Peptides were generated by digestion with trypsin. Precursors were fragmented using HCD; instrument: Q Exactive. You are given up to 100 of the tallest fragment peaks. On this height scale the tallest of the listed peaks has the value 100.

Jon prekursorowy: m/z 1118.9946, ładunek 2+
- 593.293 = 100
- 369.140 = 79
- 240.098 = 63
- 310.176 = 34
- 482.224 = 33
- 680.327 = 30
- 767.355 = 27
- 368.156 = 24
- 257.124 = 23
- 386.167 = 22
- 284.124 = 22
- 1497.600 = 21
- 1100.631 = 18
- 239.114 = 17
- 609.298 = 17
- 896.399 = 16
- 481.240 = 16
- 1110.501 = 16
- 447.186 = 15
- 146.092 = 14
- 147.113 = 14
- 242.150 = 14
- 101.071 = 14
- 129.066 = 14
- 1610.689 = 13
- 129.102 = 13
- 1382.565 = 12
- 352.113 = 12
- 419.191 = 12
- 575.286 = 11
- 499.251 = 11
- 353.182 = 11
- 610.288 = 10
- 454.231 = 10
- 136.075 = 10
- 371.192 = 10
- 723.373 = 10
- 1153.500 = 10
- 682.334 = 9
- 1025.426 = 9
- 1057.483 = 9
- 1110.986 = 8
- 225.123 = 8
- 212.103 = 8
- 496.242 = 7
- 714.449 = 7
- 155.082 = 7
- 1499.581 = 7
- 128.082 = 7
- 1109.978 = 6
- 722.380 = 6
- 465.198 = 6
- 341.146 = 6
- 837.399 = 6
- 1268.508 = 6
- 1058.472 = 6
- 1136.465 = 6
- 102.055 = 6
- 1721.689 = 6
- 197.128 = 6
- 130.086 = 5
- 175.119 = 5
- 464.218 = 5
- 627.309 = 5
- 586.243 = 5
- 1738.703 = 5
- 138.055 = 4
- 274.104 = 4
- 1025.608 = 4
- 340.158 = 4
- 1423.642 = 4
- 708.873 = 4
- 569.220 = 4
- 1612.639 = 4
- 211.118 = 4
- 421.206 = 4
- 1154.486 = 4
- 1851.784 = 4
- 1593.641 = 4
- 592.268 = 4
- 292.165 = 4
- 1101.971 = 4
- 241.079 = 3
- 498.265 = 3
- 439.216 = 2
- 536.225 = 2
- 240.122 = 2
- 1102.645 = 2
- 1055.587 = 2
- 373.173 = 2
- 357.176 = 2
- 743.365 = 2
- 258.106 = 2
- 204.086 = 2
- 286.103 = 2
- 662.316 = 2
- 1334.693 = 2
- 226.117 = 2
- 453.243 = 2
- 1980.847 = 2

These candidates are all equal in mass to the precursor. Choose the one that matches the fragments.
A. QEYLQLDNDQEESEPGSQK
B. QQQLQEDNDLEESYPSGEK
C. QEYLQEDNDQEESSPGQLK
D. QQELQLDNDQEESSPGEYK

Choice D, QQELQLDNDQEESSPGEYK. Compare the matched b and y ions: 4 for A, 8 for B, 3 for C and 17 for D.

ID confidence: confident, 99%
Labelled peaks:
101.071,a(1)+
102.055,imm E
129.102,y(1)-H2O+
130.086,y(1)-NH3+
136.075,imm Y
147.113,y(1)+
155.082,internal-PG
239.114,b(2)-H2O+
240.098,b(2)-NH3+
242.150,internal-LQ
257.124,b(2)+
258.106,internal-QE
284.124,internal-PGE
292.165,y(2)-H2O+
310.176,y(2)+
353.182,internal-QEL-H2O
357.176,internal-QLD
368.156,b(3)-H2O+
369.140,b(3)-NH3+
371.192,internal-QEL
386.167,b(3)+
421.206,y(3)-H2O+
439.216,y(3)+
447.186,internal-PGEY
481.240,b(4)-H2O+
482.224,b(4)-NH3+
496.242,y(4)+
499.251,b(4)+
575.286,y(5)-H2O+
593.293,y(5)+
609.298,b(5)-H2O+
610.288,b(5)-NH3+
627.309,b(5)+
662.316,y(6)-H2O+
680.327,y(6)+
722.380,b(6)-H2O+
723.373,b(6)-NH3+
767.355,y(7)+
896.399,y(8)+
1109.978,parent-H2O++
1136.465,y(10)-NH3+
1153.500,y(10)+
1382.565,y(12)+
1497.600,y(13)+
1593.641,y(14)-NH3+
1610.689,y(14)+
1980.847,y(17)+